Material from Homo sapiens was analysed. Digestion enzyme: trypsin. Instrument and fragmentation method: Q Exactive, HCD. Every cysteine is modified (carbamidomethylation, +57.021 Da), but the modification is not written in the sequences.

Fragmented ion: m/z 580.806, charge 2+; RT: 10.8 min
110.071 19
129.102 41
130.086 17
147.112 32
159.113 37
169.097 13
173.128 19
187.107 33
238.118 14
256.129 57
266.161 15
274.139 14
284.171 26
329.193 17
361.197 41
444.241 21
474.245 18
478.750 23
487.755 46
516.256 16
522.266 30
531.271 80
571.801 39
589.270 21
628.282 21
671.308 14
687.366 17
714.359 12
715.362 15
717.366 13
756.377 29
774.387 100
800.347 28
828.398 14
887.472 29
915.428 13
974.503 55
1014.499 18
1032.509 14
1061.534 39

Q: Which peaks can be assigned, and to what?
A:
147.112  y1
284.171  y2
474.245  y3
589.270  y4
717.366  y5
774.387  y6
887.472  y7
974.503  y8
487.755  y8 2+
1061.534  y9
531.271  y9 2+
187.107  b2
274.139  b3
444.241  b5
687.366  b7
1014.499  b9
129.102  y1-H2O
130.086  y1-NH3
266.161  y2-H2O
756.377  y6-H2O
478.750  y8-H2O 2+
522.266  y9-H2O 2+
169.097  b2-H2O
256.129  b3-H2O
159.113  a2
571.801  parent-H2O 2+
110.071  immonium H

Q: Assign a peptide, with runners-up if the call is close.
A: VSSLGKDW(kyn)HK 90%

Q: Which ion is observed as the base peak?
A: m/z 774.387, ion y6, the last 6 residues (GKDWHK), charge 1+.

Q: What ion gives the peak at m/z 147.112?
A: It is y1 at m/z 147.112: the last residue (K), charge 1+.

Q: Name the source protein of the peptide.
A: Cysteine-rich protein 2 (CRIP2, P52943), residues 18 to 27.